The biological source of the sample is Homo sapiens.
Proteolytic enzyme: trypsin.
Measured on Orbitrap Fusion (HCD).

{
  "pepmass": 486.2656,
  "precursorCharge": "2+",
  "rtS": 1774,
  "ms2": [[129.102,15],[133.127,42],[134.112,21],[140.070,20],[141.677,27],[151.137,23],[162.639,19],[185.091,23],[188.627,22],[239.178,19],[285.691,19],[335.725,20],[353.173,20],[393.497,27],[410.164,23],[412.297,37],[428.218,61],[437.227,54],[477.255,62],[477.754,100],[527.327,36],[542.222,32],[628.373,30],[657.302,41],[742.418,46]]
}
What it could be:
1. QTNTDK(+4)EK(+4) [0.99]
Molecular formula: C38H58[2H]8N12O17; Monoisotopic mass: 970.5171 Da; Precursor mass error: -0.5 ppm; Bonds covered: 5 of 7; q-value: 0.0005; Stretches of unproven order: Q1-T2, K6-E7
Fragment assignments: y1 (151.137), y3 (412.297), y4 (527.327), y5 (628.373), y6 (742.418), y1-H2O (133.127), y1-NH3 (134.112), b5-H2O (542.222), precursor-H2O++ (477.255), precursor-NH3++ (477.754)